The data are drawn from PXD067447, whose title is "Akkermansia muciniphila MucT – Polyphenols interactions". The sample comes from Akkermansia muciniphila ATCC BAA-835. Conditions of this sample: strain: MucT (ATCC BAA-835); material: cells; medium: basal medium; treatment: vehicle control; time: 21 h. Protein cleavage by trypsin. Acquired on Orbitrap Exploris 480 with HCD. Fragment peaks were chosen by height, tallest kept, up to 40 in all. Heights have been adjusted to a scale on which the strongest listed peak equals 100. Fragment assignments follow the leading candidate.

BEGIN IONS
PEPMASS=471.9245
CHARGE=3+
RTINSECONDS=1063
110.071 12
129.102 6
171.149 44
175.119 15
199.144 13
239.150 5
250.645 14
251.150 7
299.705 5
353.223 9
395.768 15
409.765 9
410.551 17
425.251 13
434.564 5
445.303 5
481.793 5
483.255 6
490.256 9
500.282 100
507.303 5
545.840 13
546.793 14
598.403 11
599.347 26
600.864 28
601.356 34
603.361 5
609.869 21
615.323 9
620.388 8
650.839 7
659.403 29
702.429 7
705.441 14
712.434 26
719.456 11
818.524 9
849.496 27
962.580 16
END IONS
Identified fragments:
175.119: y1
490.256: y7(2+)
546.793: y8(2+)
615.323: y9(2+)
410.551: y9(3+)
650.839: y10(2+)
110.071: imm. H
Sequences that fit:
1. IAHLLEQYDRR | 90%
Molecular formula: C62H100N20O18; Precursor mass error: -0.5 ppm; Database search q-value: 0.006; Measured neutral mass: 1412.752 Da; Stretches of unproven order: L5-R10